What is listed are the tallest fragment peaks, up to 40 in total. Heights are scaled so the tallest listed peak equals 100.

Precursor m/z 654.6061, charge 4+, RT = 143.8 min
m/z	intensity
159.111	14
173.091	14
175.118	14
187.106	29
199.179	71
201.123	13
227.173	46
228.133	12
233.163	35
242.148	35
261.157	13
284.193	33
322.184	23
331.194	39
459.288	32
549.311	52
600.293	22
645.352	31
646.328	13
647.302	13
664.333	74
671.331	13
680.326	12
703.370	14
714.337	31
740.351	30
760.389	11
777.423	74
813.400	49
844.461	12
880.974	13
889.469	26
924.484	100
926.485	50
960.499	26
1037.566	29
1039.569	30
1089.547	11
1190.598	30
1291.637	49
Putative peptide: TALQDAASVAGLLITTEAMIADKPSK
Estimated confidence: 0.90
Mods: none
Elemental formula: C113H195N29O39S
Monoisotopic mass: 2614.3888 Da
Precursor mass error: +2.5 ppm
Intensity explained: 32%
Bonds covered: 11 of 25
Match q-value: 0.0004
Residues whose order the peaks leave open: T1-A2, L3-A6, S8-A10, G11-I14, E17-A18, M19-I20, A21-D22, P24-K26
What each peak is: b2 173.091; int. VAG 228.133; int. AGL 242.148; int. GLL 284.193; y3 331.194; y4 459.288; b6 600.293; y6 645.352; y12²⁺ 646.328; b7 671.331; b8-H2O 740.351; y16²⁺ 844.461; y8 889.469; y10 1089.547; y11 1190.598; y12 1291.637

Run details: The digestion used trypsin. The instrument used was Q Exactive.